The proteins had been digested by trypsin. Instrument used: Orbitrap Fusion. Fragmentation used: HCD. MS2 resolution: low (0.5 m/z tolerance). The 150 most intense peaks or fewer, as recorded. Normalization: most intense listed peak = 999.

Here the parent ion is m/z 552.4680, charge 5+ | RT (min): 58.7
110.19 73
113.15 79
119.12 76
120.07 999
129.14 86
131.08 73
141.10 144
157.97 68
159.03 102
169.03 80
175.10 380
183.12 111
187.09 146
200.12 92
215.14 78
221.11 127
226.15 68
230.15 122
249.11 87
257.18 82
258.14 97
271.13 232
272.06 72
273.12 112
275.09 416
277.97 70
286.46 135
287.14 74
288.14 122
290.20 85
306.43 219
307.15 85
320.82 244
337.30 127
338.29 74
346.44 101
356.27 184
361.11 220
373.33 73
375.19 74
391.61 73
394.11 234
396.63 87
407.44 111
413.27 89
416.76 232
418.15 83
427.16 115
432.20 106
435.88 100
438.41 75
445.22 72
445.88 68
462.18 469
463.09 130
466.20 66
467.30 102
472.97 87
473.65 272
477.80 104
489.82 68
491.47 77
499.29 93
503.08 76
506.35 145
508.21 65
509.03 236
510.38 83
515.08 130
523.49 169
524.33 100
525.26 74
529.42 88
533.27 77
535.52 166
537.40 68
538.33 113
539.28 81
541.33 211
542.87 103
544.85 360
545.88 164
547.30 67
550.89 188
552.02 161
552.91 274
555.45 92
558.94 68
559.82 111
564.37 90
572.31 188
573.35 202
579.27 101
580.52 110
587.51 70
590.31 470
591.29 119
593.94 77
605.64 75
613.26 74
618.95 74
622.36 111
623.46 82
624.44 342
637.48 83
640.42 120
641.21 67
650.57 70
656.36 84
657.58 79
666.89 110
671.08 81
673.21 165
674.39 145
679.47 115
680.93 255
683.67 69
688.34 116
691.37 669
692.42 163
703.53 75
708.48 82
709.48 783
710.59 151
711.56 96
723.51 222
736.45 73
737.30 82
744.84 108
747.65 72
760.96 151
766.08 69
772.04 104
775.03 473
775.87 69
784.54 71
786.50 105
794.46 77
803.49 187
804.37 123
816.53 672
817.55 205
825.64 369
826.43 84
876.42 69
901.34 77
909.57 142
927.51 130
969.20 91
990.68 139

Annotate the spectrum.
175.10: y1 +R, 290.20: y2 +D, 361.11: y3 +A, 462.18: y4 +T, 590.31: y5 +Q, 691.37: y6 +T, 804.37: y7 +L, 275.09: b2 +HH, 271.13: b4++ +HE, 320.82: b5++ +V, 356.27: b6++ +A, 427.16: b8++ +AA, 624.44: b11++ +QHE, 680.93: b12++ +L, 709.48: b13++ +G, 775.03: b14++ +M, 825.64: b15++ +T, 927.51: b17++ +FG, 273.12: y2-NH3, 445.22: y4-NH3, 572.31: y5-H2O, 394.11: b3-H2O, 816.53: b15-H2O++, 120.07: Imm-F, 463.09: y4 13C, 591.29: y5 13C, 692.42: y6 13C

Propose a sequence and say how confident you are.
#1 HHHEVAAAQHELGMTFGTLTQTADR	confident, 99%

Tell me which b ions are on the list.
b2, b4, b5, b6, b8, b11, b12, b13, b14, b15 and b17.

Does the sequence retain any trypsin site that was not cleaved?
No missed sites.

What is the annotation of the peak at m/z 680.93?
The ion b12++ accounts for m/z 680.93: the first 12 residues (HHHEVAAAQHEL), charge 2+.

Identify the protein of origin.
Glutamine synthetase (glnA, A0A147HXR5, Sphingomonas sanguinis), residues 212 to 236.